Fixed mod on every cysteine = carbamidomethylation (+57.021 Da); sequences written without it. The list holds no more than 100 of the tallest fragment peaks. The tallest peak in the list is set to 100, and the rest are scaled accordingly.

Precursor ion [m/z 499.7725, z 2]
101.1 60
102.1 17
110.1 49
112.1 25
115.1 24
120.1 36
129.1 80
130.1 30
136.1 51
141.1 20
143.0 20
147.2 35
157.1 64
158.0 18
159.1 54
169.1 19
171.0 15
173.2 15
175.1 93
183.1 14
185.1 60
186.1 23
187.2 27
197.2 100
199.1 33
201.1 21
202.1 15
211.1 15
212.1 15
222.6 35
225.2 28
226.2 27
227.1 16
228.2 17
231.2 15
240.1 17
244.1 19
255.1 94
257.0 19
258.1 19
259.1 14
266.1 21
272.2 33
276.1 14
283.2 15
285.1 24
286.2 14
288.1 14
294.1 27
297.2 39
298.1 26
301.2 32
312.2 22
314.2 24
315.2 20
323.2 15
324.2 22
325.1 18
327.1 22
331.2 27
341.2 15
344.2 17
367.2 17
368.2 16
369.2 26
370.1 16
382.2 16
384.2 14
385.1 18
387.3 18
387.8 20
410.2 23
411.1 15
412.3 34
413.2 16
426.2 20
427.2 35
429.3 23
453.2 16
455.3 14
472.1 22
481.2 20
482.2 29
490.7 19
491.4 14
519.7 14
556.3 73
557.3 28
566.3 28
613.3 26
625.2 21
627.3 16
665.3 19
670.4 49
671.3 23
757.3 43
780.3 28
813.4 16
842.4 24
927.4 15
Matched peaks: y1 175.1 | y2 331.2 | b1 112.1 | b2 225.2 | b3 312.2 | b4 369.2 | b5 426.2 | y1-18 157.1 | b3-18 294.1 | a2 197.2 | precursor-18^2 490.7
Candidates: {"(pyro)-QLSGGELRR": "99%"}
Molecular formula: C41H71N15O14
Error: -0.0 ppm
Explained intensity: 17%
Backbone bonds with an ion: 7 of 8
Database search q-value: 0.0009
From protein: Glutathione/L-cysteine transport system ATP-binding/permease protein CydC (cydC, P23886)
Location: 474-482
Protein's organism: Escherichia coli

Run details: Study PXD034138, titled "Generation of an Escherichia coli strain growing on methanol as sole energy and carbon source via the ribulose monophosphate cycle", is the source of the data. Source organism: Escherichia coli. Conditions of this sample: material: cells. The protein sample was treated with trypsin for digestion. Spectrometer: Orbitrap Fusion Lumos. Fragment masses are of low resolution, good to about 0.5 m/z.